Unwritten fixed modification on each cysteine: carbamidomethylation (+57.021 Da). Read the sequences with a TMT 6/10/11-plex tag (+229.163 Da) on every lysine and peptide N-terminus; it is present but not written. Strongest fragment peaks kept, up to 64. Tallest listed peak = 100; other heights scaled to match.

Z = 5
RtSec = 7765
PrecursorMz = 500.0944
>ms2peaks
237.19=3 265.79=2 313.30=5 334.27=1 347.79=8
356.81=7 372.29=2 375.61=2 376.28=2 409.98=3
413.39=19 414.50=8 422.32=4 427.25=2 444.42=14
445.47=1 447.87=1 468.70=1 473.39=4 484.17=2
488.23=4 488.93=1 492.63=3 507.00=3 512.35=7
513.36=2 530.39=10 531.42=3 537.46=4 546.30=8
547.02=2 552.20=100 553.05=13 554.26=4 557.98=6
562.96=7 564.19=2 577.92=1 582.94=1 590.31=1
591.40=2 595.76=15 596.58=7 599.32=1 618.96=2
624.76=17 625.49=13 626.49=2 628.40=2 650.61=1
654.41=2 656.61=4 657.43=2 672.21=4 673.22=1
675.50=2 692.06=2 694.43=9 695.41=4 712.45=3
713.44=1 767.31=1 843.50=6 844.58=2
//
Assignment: APNISMPDVDLNLKGPK (prob. 99%)
PTMs: only the fixed ones
Intensity explained: 55%
Cleavages seen: 8 of 16
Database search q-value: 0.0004
Species: Homo sapiens
Neutral mass: 2495.436 Da
Order not shown by the fragments: A1-I4, P7-V9, D10-L11, N12-L13, P16-K17
Fragment ions: {"y_2^2": 237.19, "y_4^2": 444.42, "y_2": 473.39, "y_3": 530.39, "y_3 13C": 531.42, "y_11^3": 552.20, "y_12^3": 595.76, "y_13^3": 624.76, "b_4": 625.49, "b_4 13C": 626.49, "y_8^2": 672.21, "b_11^2": 692.06, "b_5-H2O": 694.43, "b_5": 712.45, "b_5 13C": 713.44, "b_6": 843.50, "b_6 13C": 844.58}

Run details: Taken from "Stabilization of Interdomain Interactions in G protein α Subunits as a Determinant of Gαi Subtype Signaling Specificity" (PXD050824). The sample was sourced from Homo sapiens. Proximity-labeling proteomics compared the interaction partners of the closely related G protein subunits Gαi1 and Gαi2 to explain why Gαi1 engages targets such as PDZ-RhoGEF more strongly. Labeled proteins were digested on bead, multiplexed with TMT 11-plex and fractionated, so each run mixes all conditions. Protease for the digest: trypsin. MS/MS on Orbitrap Fusion, fragmentation by CID. Fragment tolerance: 0.5 m/z.